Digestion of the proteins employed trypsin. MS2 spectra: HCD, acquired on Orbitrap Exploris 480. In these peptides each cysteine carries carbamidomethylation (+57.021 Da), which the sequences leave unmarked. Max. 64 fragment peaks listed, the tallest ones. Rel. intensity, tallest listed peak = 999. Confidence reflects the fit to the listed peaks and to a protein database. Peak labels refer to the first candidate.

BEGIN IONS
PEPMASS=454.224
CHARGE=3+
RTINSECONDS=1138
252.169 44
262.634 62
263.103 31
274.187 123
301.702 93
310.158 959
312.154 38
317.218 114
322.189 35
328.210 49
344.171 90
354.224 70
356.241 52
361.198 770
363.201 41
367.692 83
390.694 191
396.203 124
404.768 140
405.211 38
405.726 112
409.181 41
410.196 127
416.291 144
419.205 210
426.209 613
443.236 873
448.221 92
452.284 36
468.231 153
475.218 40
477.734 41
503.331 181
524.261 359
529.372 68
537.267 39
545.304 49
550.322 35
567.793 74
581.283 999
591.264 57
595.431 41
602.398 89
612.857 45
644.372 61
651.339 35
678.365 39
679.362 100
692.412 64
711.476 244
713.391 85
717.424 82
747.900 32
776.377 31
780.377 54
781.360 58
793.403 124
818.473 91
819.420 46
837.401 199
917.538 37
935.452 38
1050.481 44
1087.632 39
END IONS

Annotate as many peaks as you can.
m/z 361.198: y2 +WR
m/z 524.261: y3 +Y
m/z 262.634: y3++
m/z 581.283: y4 +G
m/z 935.452: y5 +K(+226.08)
m/z 468.231: y5++
m/z 1050.481: y6 +D
m/z 426.209: b4
m/z 780.377: b5 +K(+226.08)
m/z 390.694: b5++
m/z 837.401: b6 +G
m/z 419.205: b6++
m/z 344.171: y2-NH3
m/z 409.181: b4-NH3
m/z 410.196: b6-H2O++
m/z 448.221: precursor-H2O+++

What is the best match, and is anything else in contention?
{"RGPDK(+226.08)GYWR": "90%"}

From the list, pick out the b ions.
b4, b5 and b6.

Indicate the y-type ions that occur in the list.
y2, y3, y4, y5 and y6.

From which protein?
Uncharacterized protein (BHS09_29950, A0AAE6G802), residues 96 to 104 (shared; other genes: 1).

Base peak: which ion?
Peak m/z 581.283 -> y4: the last 4 residues (GYWR), charge 1+.